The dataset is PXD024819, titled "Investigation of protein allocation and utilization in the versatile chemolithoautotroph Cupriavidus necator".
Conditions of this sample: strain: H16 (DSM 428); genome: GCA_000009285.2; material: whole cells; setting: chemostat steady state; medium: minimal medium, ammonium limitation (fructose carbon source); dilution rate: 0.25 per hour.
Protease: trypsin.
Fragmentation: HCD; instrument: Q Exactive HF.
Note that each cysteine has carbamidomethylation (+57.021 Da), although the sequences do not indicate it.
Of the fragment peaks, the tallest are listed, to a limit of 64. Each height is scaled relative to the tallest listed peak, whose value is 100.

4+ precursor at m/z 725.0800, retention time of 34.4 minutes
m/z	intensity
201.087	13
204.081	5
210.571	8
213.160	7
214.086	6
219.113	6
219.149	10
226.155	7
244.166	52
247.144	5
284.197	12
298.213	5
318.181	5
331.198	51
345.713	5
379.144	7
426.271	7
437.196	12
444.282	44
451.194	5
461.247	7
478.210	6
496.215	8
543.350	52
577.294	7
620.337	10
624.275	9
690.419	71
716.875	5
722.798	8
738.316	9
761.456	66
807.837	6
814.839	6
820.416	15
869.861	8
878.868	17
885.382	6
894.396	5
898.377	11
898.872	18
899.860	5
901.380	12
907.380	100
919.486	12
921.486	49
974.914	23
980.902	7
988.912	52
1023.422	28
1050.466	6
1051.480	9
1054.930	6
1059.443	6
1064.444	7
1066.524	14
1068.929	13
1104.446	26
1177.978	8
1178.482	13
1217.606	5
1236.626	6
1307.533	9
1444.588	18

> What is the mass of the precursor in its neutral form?
Subtract 1.00728 from the m/z and multiply the result by 4: 2896.291 Da.

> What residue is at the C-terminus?
Lysine, symbol K.

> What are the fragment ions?
244.166 is y2 +PK, 331.198 is y3 +S, 444.282 is y4 +I, 543.350 is y5 +V, 690.419 is y6 +F, 345.713 is y6(2+), 761.456 is y7 +A, 921.486 is y8 +C, 461.247 is y8(2+), 201.087 is b2 +AE, 496.215 is b5 +ASH, 624.275 is b6 +Q, 738.316 is b7 +N, 901.380 is b8 +Y, 451.194 is b8(2+), 1064.444 is b9 +Y, 1307.533 is b11 +QD, 1444.588 is b12 +H, 722.798 is b12(2+), 814.839 is b14(2+) +PS, 878.868 is b15(2+) +Q, 907.380 is b16(2+) +G, 988.912 is b17(2+) +Y, 1068.929 is b18(2+) +C, 1104.446 is b19(2+) +A, 1177.978 is b20(2+) +F, 885.382 is b23(3+) +VIS, 226.155 is y2-H2O, 426.271 is y4-H2O, 478.210 is b5-H2O, 869.861 is b15-H2O(2+), 898.377 is b16-H2O(2+), 898.872 is b16-NH3(2+), 213.160 is int(VI), 219.113 is int(AF), 219.149 is int(FV-CO), 247.144 is int(FV), 318.181 is int(AFV), 379.144 is int(CAF), 1178.482 is b20(2+) M+1

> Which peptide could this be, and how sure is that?
AEASHQNYYQDHPSQGYCAFVISPK
Conf.: almost certain

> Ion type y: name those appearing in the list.
y2, y3, y4, y5, y6, y7 and y8.